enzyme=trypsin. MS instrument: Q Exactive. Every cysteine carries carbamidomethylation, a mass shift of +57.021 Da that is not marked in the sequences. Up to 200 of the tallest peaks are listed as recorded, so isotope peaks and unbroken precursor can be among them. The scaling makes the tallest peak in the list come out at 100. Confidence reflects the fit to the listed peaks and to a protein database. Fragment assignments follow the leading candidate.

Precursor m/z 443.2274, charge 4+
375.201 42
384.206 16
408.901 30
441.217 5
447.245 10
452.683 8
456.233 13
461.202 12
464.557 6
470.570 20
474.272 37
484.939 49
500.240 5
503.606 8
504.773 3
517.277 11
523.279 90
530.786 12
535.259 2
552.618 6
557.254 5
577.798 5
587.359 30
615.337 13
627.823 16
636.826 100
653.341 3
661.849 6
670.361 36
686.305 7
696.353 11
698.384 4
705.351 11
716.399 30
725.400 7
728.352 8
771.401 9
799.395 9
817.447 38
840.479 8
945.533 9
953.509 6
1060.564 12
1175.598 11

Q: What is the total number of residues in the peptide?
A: Number of residues: 16.

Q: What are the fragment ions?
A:
y3+	375.20
y4+	474.27
y5+	587.36
y6+	716.40
y7+	817.45
y8+	945.53
y9+	1060.56
y9++	530.79
y10+	1175.60
y11++	636.83
y12++	705.35
y12+++	470.57
y13+++	503.61
y14+++	552.62
y6-H2O+	698.38
y11-H2O++	627.82
y12-H2O++	696.35
internal FVH	384.21
internal PDDKT	557.25
internal PDDKTE	686.31

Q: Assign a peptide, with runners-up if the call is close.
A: GGFVHPDDKTELVAER [near certain, 99%]

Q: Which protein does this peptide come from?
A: Late embryogenesis abundant protein 32 (ECP31, Q9LJ95), residues 68 to 83.